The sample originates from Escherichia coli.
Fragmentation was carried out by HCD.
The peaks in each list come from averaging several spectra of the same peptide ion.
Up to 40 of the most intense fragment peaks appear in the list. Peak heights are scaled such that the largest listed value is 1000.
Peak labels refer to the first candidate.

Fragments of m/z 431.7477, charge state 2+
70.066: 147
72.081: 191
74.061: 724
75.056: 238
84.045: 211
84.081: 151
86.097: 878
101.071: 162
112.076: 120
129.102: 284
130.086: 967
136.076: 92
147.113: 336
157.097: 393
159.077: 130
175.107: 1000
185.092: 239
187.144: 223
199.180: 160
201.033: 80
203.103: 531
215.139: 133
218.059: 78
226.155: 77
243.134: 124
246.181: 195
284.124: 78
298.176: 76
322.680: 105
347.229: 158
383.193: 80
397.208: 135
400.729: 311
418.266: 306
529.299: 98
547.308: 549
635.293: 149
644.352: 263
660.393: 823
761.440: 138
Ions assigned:
147.11,y1
246.18,y2
347.23,y3
418.27,y4
547.31,y5
660.39,y6
761.44,y7
203.10,b2
129.10,y1-H2O
130.09,y1-NH3
529.30,y5-H2O
185.09,b2-H2O
298.18,b3-H2O
74.06,a1
175.11,a2
187.14,int. TL-CO
215.14,int. TL
243.13,int. LE
72.08,imm. V
84.05,imm. E-H2O
84.08,imm. K-NH3
86.10,imm. L/I
Candidate: TTLEATVK
ID confidence: 0.99
Mods: none
Elemental formula: C37H67N9O14
Backbone bonds with an ion: 7 of 7
Protein match: Glutamate synthase [NADPH] large chain (gltB, P09831)
Protein positions: 587-594
Species: Escherichia coli